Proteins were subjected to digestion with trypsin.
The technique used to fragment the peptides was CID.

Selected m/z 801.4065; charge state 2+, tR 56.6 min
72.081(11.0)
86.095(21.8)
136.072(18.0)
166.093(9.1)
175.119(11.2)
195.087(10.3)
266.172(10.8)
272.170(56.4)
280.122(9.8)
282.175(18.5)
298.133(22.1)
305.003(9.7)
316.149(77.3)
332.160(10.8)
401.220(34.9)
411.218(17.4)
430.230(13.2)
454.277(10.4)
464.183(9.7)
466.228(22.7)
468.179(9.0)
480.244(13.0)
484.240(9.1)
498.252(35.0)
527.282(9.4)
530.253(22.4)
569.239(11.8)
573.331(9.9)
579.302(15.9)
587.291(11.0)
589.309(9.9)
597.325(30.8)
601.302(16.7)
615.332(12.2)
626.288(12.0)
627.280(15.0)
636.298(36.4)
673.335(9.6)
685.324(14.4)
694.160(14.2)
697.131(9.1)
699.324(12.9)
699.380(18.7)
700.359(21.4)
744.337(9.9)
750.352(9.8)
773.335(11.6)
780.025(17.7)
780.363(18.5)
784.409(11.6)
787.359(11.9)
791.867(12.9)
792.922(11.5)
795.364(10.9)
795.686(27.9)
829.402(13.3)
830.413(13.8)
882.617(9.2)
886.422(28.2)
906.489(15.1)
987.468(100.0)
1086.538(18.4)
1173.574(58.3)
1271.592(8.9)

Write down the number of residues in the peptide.
The peptide has 15 residues.

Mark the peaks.
175.119	y1 +R
272.170	y2 +P
530.253	y4 +EE
700.359	y6 +VA
829.402	y7 +E
886.422	y8 +G
987.468	y9 +T
1086.538	y10 +V
1173.574	y11 +S
587.291	y11^2
316.149	b3 +ESV
615.332	b6 +ISV
411.218	b4-H2O
498.252	b5-H2O
597.325	b6-H2O
72.081	Imm-V
86.095	Imm-L/I
830.413	y7 isotope

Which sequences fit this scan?
ESVISVTGEVAEEPR (confidence 99%)